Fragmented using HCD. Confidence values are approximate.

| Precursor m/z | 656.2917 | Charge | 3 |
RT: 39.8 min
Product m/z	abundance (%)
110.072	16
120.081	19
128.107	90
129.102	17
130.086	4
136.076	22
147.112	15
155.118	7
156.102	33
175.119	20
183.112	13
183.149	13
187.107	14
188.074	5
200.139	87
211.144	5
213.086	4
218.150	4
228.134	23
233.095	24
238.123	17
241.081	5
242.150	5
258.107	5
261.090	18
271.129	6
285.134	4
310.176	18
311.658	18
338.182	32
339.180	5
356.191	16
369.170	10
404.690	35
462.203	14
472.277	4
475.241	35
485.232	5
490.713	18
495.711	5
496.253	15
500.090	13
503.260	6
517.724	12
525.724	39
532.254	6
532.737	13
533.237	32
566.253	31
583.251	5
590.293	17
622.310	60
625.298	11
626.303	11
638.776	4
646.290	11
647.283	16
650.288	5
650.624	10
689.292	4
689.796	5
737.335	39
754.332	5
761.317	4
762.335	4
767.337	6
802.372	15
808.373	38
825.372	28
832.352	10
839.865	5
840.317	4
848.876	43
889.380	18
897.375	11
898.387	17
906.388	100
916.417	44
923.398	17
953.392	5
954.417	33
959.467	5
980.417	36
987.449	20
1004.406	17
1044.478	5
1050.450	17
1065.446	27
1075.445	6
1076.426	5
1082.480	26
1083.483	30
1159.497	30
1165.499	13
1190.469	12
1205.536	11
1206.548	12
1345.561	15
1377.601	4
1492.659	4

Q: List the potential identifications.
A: (+42.01)-IDYRPDGGAGDADFHYR
How sure: almost certain, 99%

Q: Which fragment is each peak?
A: 175.119 = y1 | 338.182 = y2 | 475.241 = y3 | 238.123 = y3++ | 622.310 = y4 | 311.658 = y4++ | 737.335 = y5 | 369.170 = y5++ | 808.373 = y6 | 404.690 = y6++ | 923.398 = y7 | 462.203 = y7++ | 980.417 = y8 | 490.713 = y8++ | 1165.499 = y11 | 583.251 = y11++ | 689.292 = y13++ | 767.337 = y14++ | 848.876 = y15++ | 566.253 = y15+++ | 906.388 = y16++ | 156.102 = b1 | 271.129 = b2 | 590.293 = b4 | 802.372 = b6 | 916.417 = b8 | 987.449 = b9 | 1044.478 = b10 | 1159.497 = b11 | 1345.561 = b13 | 517.724 = y9-NH3++ | 839.865 = y15-H2O++ | 897.375 = y16-H2O++ | 128.107 = a1 | 650.288 = p-H2O+++ | 650.624 = p-NH3+++ | 213.086 = int. PD | 285.134 = int. FH | 532.254 = int. DYRP | 110.072 = immonium H | 120.081 = immonium F | 136.076 = immonium Y | 689.796 = y13++ 13C